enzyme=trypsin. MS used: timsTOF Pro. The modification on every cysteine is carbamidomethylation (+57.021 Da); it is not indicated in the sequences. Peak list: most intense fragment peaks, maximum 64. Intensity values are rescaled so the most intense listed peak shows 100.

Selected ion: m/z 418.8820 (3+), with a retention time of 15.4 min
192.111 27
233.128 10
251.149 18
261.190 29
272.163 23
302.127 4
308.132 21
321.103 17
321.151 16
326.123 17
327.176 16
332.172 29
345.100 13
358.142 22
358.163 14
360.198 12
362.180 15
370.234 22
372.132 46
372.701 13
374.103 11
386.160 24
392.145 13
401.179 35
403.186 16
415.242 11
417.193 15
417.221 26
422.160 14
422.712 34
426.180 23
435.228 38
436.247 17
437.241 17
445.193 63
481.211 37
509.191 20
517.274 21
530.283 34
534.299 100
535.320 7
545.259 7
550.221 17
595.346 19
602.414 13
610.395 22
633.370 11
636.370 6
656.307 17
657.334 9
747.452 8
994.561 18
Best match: SHM(+15.99)HIVVPYR
Match confidence: fairly high, 95%
Modifications: oxidation on M3
Molecular formula: C56H87N17O14S
Explained intensity: 34%
Residues whose order the peaks leave open: S1-M3, P8-R10
Interpreted peaks:
y4+ 534.299
b4-CH4SO+ 445.193
b3+ 372.132
y3+ 435.228
y3-H2O+ 417.221
y4-NH3+ 517.274
b3-CH4SO+ 308.132
b4+ 509.191
y2-NH3+ 321.151
HM(+15.99)H internal 422.160
y5+ 633.370